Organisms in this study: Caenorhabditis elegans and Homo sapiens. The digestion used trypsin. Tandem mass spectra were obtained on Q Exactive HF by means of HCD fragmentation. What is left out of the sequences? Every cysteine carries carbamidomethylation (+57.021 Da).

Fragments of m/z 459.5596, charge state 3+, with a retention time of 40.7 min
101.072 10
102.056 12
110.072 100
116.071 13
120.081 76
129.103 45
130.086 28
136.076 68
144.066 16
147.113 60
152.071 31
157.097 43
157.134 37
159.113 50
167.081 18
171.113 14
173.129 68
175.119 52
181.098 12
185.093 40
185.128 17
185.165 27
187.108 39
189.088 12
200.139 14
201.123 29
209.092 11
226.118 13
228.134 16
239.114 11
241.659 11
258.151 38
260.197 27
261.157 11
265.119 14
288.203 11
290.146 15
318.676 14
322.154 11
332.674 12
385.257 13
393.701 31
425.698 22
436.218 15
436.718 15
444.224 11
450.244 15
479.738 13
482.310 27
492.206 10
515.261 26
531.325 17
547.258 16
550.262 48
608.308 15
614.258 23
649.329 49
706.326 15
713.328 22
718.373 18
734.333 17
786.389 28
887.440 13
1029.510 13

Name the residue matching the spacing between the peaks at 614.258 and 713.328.
Peak-to-peak difference 99.070; matches valine (V), residue mass 99.068.

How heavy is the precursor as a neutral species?
By the relation M = (m/z − 1.00728) × 3, M is 1375.657 Da.

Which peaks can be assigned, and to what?
- immonium H, 110.072
- immonium Y, 136.076
- y1, 175.119
- y5-64, 649.329
- y4-64, 550.262
- a2, 157.097
- b2, 185.093
- y6-64^2, 393.701
- y6-64, 786.389
- y9-64^2, 515.261
- y4, 614.258
- y6^2, 425.698
- y5, 713.328
- b2-18, 167.081
- y9^2, 547.258
- y9-64, 1029.510
- y7-64, 887.440
- b7^2, 332.674
- immonium E, 102.056
- y2, 322.154

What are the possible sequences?
1) PSVAATHVYEM(+15.99)R	99%

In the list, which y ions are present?
y1, y2, y4, y5, y6 and y9.

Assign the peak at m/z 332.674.
m/z 332.674 is b7^2: the first 7 residues (PSVAATH), charge 2+.